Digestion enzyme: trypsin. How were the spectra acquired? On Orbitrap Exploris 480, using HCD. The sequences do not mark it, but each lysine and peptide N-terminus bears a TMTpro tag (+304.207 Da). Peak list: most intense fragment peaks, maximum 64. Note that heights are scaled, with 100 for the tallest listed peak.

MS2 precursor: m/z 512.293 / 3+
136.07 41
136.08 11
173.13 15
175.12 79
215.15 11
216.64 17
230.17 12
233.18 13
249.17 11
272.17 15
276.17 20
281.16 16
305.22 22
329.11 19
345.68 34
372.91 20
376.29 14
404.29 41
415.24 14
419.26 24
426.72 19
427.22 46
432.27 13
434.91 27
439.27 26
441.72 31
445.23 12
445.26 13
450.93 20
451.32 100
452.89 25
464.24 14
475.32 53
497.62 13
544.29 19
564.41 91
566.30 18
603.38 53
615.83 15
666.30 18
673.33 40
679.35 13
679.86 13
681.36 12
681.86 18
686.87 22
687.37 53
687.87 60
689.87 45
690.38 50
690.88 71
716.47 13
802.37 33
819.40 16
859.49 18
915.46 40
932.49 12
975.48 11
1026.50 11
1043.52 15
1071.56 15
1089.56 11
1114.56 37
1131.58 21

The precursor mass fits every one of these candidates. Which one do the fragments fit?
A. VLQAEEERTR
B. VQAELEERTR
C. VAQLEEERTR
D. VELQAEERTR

C, that is, VAQLEEERTR.

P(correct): 99%
Fragment assignments:
- y1+, 175.12
- b2+, 475.32
- b3+, 603.38
- b1+, 404.29
- y5-NH3+, 673.33
- y7-NH3+, 915.46
- y9-NH3+, 1114.56
- y5++, 345.68
- y6-NH3+, 802.37
- cleaved tag, 305.22
- y9+, 1131.58
- y2+, 276.17
- y4-NH3+, 544.29
- y9++, 566.30
- y3++, 216.64
- y6+, 819.40
- y4++, 281.16
- y8-NH3+, 1043.52
- a1+, 376.29
- y3-NH3+, 415.24
- y3+, 432.27
- b4+, 716.47
- y7+, 932.49